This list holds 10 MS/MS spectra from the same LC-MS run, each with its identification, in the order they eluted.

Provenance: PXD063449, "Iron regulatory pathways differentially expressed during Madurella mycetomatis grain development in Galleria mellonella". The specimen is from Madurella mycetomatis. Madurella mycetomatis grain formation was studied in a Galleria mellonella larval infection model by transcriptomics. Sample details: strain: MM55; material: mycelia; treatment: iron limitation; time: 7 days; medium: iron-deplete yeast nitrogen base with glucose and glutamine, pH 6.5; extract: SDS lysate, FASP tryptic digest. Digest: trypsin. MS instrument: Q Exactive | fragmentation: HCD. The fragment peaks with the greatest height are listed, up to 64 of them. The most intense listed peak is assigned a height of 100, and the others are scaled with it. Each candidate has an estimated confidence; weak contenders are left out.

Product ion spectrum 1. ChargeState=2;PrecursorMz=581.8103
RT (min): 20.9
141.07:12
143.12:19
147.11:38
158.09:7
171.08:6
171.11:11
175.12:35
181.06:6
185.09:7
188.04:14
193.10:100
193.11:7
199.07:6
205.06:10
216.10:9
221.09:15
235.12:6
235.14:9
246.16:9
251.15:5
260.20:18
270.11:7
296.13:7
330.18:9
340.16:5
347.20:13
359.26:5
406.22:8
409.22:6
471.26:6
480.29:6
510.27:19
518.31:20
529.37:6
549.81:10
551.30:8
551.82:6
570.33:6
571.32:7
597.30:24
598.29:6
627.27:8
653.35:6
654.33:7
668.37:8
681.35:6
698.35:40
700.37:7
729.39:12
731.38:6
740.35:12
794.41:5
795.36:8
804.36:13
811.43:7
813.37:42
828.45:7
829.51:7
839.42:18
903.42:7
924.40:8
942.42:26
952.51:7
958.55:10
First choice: GM[+15.9949]EGDKGLVIK - strong
Error: -0.3 ppm
Species: Madurella mycetomatis
Observed mass: 1161.606 Da
Fragment annotation: 141.07 (b2-CH4SO) | 147.11 (y1) | 205.06 (b2) | 260.20 (y2) | 270.11 (b3-CH4SO) | 359.26 (y3) | 471.26 (y9-NH3 2+) | 529.37 (y5) | 549.81 (p-CH4SO 2+) | 627.27 (b7-CH4SO) | 740.35 (b8-CH4SO) | 804.36 (b8) | 829.51 (y8) | 839.42 (b9-CH4SO) | 903.42 (b9) | 952.51 (b10-CH4SO) | 958.55 (y9)

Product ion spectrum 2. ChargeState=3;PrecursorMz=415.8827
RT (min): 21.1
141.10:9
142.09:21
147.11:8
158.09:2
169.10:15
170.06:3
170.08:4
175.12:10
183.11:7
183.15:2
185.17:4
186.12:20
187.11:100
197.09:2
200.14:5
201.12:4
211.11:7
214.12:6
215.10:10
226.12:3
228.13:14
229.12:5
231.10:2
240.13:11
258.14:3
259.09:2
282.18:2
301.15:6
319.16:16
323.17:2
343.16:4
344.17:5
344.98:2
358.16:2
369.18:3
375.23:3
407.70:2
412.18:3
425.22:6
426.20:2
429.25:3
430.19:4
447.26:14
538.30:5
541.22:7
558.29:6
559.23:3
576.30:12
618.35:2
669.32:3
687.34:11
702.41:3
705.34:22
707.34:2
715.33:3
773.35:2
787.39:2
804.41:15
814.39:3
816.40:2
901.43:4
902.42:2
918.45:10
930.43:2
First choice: DVINVEEKGDK - very strong
Error: +1.1 ppm
Species: Madurella mycetomatis
Observed mass: 1244.626 Da
Fragment annotation: 147.11 (y1) | 186.12 (int(KG)) | 187.11 (a2) | 197.09 (b2-H2O) | 200.14 (int(IN-CO)) | 201.12 (int(VE-CO)) | 211.11 (int(VE-H2O)) | 214.12 (int(NV)) | 215.10 (b2) | 228.13 (int(IN)) | 229.12 (int(VE)) | 231.10 (int(EE-CO)) | 240.13 (int(EK-H2O)) | 258.14 (int(EK)) | 259.09 (int(EE)) | 301.15 (y3-H2O) | 319.16 (y3) | 343.16 (int(NVE)) | 344.17 (y6-H2O 2+) | 358.16 (int(VEE)) | 429.25 (y4-H2O) | 430.19 (int(EKGD)) | 447.26 (y4) | 558.29 (y5-H2O) | 576.30 (y5) | 687.34 (y6-H2O) | 705.34 (y6) | 787.39 (y7-NH3) | 804.41 (y7) | 901.43 (y8-NH3) | 918.45 (y8)

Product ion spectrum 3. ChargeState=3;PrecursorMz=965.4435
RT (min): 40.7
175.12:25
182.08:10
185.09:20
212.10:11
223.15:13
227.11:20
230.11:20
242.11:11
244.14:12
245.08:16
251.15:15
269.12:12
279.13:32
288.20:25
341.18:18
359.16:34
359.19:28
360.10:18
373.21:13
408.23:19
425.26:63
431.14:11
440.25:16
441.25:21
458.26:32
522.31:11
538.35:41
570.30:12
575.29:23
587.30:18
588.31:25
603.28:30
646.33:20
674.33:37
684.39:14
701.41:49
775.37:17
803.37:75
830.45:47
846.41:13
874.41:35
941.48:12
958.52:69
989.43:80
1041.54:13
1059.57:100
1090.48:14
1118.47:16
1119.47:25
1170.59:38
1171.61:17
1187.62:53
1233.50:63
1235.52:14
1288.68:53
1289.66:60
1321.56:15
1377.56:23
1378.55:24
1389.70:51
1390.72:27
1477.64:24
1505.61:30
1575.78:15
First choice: SRDPFAEADEDSGQTTQTQEYIHIR - very strong
Error: -1.0 ppm
Species: Madurella mycetomatis
Observed mass: 2893.309 Da
Fragment annotation: 175.12 (y1) | 212.10 (int(QT-H2O)) | 223.15 (int(IH-CO)) | 227.11 (b2-NH3) | 230.11 (int(QT)) | 244.14 (b2) | 245.08 (int(DE)) | 251.15 (int(IH)) | 288.20 (y2) | 359.16 (b3) | 360.10 (int(DED)) | 408.23 (y3-NH3) | 425.26 (y3) | 431.14 (int(ADED)) | 538.35 (y4) | 575.29 (a5) | 603.28 (b5) | 646.33 (a6) | 674.33 (b6) | 684.39 (y5-NH3) | 701.41 (y5) | 775.37 (a7) | 803.37 (b7) | 830.45 (y6) | 846.41 (a8) | 874.41 (b8) | 941.48 (y7-NH3) | 958.52 (y7) | 989.43 (b9) | 1041.54 (y8-H2O) | 1059.57 (y8) | 1090.48 (a10) | 1118.47 (b10) | 1170.59 (y9-NH3) | 1187.62 (y9) | 1233.50 (b11) | 1235.52 (b22 2+) | 1288.68 (y10) | 1377.56 (b13) | 1378.55 (b13 isotope) | 1389.70 (y11) | 1505.61 (b14)

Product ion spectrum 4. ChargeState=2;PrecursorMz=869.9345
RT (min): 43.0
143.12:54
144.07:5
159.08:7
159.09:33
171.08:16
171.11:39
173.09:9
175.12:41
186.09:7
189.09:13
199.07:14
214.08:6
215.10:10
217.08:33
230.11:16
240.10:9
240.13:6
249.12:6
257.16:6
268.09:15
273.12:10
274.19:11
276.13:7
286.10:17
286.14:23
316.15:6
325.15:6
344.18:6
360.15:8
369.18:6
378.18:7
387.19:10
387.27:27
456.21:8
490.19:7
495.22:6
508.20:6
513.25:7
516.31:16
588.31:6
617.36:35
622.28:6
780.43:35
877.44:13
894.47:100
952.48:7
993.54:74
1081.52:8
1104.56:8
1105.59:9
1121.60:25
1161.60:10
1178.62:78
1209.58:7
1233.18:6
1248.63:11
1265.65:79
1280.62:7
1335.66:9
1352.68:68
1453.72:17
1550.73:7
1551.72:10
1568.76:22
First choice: AVDTSSGQVNYTELVR - very strong
Error: +0.6 ppm
Species: Madurella mycetomatis
Observed mass: 1737.854 Da
Fragment annotation: 143.12 (a2) | 171.08 (int(TS-H2O)) | 171.11 (b2) | 175.12 (y1) | 186.09 (int(GQ)) | 189.09 (int(TS)) | 199.07 (int(DT-H2O)) | 215.10 (int(VD)) | 217.08 (int(DT)) | 257.16 (y2-NH3) | 273.12 (int(SGQ)) | 274.19 (y2) | 286.14 (b3) | 316.15 (int(VDT)) | 344.18 (int(TEL)) | 360.15 (int(SSGQ)) | 369.18 (b4-H2O) | 387.19 (b4) | 387.27 (y3) | 456.21 (b5-H2O) | 508.20 (int(NYTE)) | 516.31 (y4) | 617.36 (y5) | 780.43 (y6) | 877.44 (y7-NH3) | 894.47 (y7) | 993.54 (y8) | 1104.56 (y9-NH3) | 1121.60 (y9) | 1161.60 (y10-NH3) | 1178.62 (y10) | 1248.63 (y11-NH3) | 1265.65 (y11) | 1335.66 (y12-NH3) | 1352.68 (y12) | 1453.72 (y13) | 1551.72 (y14-NH3) | 1568.76 (y14)
Apparently also in the isolation window: TAWTAGAESFNQEVTK [z=2] - 173.09 (b2) | 952.48 (y8) | 1081.52 (y9) | 1209.58 (y11) | 1280.62 (y12)

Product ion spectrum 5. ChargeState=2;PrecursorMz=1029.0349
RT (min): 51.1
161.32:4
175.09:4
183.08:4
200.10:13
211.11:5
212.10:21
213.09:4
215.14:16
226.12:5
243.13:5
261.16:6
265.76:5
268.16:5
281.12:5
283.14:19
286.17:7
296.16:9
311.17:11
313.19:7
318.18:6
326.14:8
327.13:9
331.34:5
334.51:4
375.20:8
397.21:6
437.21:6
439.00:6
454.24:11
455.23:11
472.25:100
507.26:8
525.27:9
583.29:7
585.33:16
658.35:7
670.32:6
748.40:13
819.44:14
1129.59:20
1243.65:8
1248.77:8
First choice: EIAQTLASNPNVAYLPGGNK - very strong
Error: -1.8 ppm
Species: Madurella mycetomatis
Observed mass: 2056.055 Da
Fragment annotation: 200.10 (int(AQ)) | 212.10 (int(NP)) | 215.14 (a2) | 243.13 (b2) | 261.16 (y2) | 268.16 (int(LPG)) | 286.17 (a3) | 296.16 (b3-H2O) | 311.17 (int(PNV)) | 313.19 (int(IAQ)) | 318.18 (y3) | 326.14 (int(NPN)) | 375.20 (y4) | 455.23 (y5-NH3) | 472.25 (y5) | 525.27 (b5-H2O) | 585.33 (y6) | 748.40 (y7) | 819.44 (y8) | 1129.59 (y11) | 1243.65 (y12)

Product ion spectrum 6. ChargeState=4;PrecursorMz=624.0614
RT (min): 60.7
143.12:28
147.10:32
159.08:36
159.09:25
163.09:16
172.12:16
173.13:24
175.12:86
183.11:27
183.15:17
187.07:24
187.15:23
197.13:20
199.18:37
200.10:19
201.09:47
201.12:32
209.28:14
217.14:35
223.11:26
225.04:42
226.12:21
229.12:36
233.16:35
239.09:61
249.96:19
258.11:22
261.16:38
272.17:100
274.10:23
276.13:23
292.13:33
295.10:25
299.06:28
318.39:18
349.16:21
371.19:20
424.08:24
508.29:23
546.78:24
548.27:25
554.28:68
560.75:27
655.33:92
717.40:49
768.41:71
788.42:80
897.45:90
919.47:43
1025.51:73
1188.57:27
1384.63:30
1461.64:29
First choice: KLQAEFAMIDASYQELTNQHR - very strong
Error: +1.9 ppm
Species: Madurella mycetomatis
Observed mass: 2492.216 Da
Fragment annotation: 175.12 (y1) | 274.10 (int(DAS)) | 371.19 (int(QEL)) | 554.28 (y4) | 655.33 (y5) | 717.40 (b6) | 768.41 (y6) | 788.42 (b7) | 897.45 (y7) | 919.47 (b8) | 1025.51 (y8) | 1188.57 (y9) | 1461.64 (y12)

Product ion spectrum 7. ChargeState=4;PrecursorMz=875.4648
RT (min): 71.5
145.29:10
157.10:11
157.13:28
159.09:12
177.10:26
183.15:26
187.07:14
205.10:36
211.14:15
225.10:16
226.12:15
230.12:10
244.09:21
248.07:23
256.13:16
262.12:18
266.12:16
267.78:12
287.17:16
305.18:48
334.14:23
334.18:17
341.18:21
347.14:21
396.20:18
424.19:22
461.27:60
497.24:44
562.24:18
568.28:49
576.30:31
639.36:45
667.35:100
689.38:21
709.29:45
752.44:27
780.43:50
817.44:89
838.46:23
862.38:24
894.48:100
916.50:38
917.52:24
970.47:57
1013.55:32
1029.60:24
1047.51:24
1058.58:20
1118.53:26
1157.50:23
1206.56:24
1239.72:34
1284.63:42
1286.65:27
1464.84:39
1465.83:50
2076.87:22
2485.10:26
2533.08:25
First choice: RPGADAVIGGFGGEVDLSAAGHPGAPIIVGAIDGVGTK - strong
Error: +1.0 ppm
Species: Madurella mycetomatis
Observed mass: 3497.830 Da
Fragment annotation: 157.10 (int(VG)) | 177.10 (int(GF-CO)) | 183.15 (int(PI-CO)) | 187.07 (int(AD)) | 205.10 (int(GF)) | 211.14 (int(PI)) | 226.12 (int(PGA)) | 244.09 (int(GAD)) | 262.12 (int(GGF)) | 266.12 (int(AGH)) | 287.17 (y3-H2O) | 305.18 (y3) | 334.18 (b7 2+) | 461.27 (y5) | 497.24 (b5) | 568.28 (b6) | 576.30 (y6) | 639.36 (a7) | 667.35 (b7) | 689.38 (y7) | 752.44 (a8) | 780.43 (b8) | 817.44 (y9) | 894.48 (b10) | 916.50 (y10) | 1029.60 (y11) | 1058.58 (y23 2+) | 1239.72 (y13) | 1284.63 (b14) | 1464.84 (y16) | 1465.83 (y16 isotope)

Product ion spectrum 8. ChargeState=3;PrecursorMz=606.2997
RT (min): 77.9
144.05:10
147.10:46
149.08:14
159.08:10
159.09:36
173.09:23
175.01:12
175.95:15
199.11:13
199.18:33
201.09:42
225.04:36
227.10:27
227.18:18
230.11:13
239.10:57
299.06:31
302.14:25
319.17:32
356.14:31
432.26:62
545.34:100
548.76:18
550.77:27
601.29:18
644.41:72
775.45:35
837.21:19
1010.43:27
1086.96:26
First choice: AEATQPEEWMVLISGR - strong
Error: -2.9 ppm
Species: Madurella mycetomatis
Observed mass: 1815.877 Da
Fragment annotation: 159.09 (imm(W)) | 173.09 (a2) | 199.11 (int(PE-CO)) | 199.18 (int(LI-CO)) | 201.09 (b2) | 227.10 (int(PE)) | 227.18 (int(LI)) | 230.11 (int(TQ)) | 302.14 (y3-NH3) | 319.17 (y3) | 356.14 (int(PEE)) | 432.26 (y4) | 545.34 (y5) | 644.41 (y6) | 775.45 (y7)

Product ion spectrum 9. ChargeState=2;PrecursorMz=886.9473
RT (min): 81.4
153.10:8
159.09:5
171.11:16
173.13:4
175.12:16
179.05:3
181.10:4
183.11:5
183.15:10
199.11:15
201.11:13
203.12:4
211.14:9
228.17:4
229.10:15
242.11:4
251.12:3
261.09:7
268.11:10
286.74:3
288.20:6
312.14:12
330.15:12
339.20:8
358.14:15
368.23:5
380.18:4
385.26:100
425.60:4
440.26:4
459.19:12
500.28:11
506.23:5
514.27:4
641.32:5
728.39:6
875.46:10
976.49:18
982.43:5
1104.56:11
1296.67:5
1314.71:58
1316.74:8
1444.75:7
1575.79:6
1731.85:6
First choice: TPMEPLQTFLDDPLR - very strong
Error: -0.8 ppm
Species: Madurella mycetomatis
Observed mass: 1771.880 Da
Fragment annotation: 171.11 (a2) | 175.12 (y1) | 181.10 (b2-H2O) | 183.15 (int(PL-CO)) | 199.11 (b2) | 201.11 (int(PM-CO)) | 211.14 (int(PL)) | 229.10 (int(PM)) | 261.09 (int(ME)) | 288.20 (y2) | 312.14 (b3-H2O) | 330.15 (b3) | 339.20 (int(PLQ)) | 358.14 (int(PME)) | 368.23 (y3-NH3) | 385.26 (y3) | 459.19 (b4) | 500.28 (y4) | 728.39 (y6) | 875.46 (y7) | 1104.56 (y9) | 1314.71 (y11)

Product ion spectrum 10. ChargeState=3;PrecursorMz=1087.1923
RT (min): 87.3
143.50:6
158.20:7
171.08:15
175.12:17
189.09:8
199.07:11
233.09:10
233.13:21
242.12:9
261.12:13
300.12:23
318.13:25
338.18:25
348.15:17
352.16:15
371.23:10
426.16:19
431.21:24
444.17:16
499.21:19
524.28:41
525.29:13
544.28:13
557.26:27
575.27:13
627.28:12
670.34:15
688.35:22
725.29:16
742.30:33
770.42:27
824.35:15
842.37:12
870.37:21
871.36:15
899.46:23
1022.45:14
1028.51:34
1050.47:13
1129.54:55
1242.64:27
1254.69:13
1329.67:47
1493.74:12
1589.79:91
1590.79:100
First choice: TSEIISGIPGSGAEQDGAPYSLTEEFVSVYR - strong
Error: -0.5 ppm
Species: Madurella mycetomatis
Observed mass: 3258.555 Da
Fragment annotation: 171.08 (b2-H2O) | 175.12 (y1) | 189.09 (b2) | 233.13 (int(PY-CO)) | 242.12 (int(PGS)) | 261.12 (int(PY)) | 300.12 (b3-H2O) | 318.13 (b3) | 338.18 (y2) | 348.15 (int(PYS)) | 371.23 (int(IISG)) | 431.21 (b4) | 444.17 (int(AEQD)) | 524.28 (y4) | 670.34 (b7-H2O) | 688.35 (b7) | 770.42 (y6) | 899.46 (y7) | 1028.51 (y8) | 1129.54 (y9) | 1242.64 (y10) | 1329.67 (y11) | 1589.79 (y13) | 1590.79 (y13 isotope)